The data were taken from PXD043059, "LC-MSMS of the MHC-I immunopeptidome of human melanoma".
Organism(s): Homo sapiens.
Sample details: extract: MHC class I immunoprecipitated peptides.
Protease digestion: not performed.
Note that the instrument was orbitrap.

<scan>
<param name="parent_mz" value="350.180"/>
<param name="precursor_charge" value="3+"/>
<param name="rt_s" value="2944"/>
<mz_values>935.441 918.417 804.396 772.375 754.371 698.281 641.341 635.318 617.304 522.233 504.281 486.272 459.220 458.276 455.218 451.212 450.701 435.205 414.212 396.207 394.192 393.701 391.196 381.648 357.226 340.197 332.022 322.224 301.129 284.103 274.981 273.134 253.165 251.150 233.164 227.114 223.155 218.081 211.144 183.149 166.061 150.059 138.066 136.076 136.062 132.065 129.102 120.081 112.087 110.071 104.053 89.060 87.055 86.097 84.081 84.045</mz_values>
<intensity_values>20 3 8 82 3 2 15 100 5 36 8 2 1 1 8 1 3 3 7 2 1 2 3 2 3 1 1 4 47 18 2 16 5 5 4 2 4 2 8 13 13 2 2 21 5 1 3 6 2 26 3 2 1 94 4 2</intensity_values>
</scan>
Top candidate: LYHMERSL
ID confidence: 98%
PTMs: none
Monoisotopic mass: 1047.5172 Da
Matched intensity: 70%
Bond coverage: 5 of 7
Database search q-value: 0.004
Annotated peaks: y4 (504.281) | y5 +M (635.318) | y6 +H (772.375) | y7 +Y (935.441) | b3 +LYH (414.212) | b4^2 +M (273.134) | b7^2 +ERS (459.220) | y3-H2O (357.226) | y4-H2O (486.272) | y5-H2O (617.304) | y6-H2O (754.371) | y7-NH3 (918.417) | b3-H2O (396.207) | b7-NH3^2 (450.701) | int. YH (301.129) | immonium E-H2O (84.045) | immonium L/I (86.097) | immonium M (104.053) | immonium H (110.071) | immonium R-NH3 (112.087) | immonium Y (136.076)